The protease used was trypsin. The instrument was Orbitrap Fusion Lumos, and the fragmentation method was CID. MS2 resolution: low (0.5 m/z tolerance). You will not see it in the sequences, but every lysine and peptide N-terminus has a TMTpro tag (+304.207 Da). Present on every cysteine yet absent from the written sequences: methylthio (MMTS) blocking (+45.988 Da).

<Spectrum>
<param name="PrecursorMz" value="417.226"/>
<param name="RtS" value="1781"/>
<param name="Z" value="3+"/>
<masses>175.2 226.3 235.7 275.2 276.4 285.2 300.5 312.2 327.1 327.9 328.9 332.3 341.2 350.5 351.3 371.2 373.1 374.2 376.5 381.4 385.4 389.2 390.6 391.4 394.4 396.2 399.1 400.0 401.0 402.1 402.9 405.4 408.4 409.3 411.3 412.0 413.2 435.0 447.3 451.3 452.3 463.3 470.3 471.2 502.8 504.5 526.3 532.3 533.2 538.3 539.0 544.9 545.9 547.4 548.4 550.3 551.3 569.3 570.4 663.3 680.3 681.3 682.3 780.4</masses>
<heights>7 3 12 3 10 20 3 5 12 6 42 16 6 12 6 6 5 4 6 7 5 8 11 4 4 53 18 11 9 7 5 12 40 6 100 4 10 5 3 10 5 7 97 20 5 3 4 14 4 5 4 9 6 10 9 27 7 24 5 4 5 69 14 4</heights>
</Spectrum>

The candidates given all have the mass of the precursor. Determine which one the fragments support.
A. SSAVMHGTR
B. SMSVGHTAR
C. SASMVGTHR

C, SASMVGTHR. The counts of b and y ions that match are 8 for A, 4 for B and 14 for C.

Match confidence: 99%
Matched peaks:
175.2: y1
235.7: y4²⁺
285.2: y5²⁺
312.2: y2
332.3: b4-H2O²⁺
390.6: b5²⁺
396.2: y3-NH3
411.3: p-H2O³⁺
413.2: y3
463.3: b2
470.3: y4
471.2: y4 13C
532.3: b3-H2O
533.2: b3-H2O 13C
538.3: b8²⁺
550.3: b3
569.3: y5
570.4: y5 13C
681.3: b4
682.3: b4 13C
780.4: b5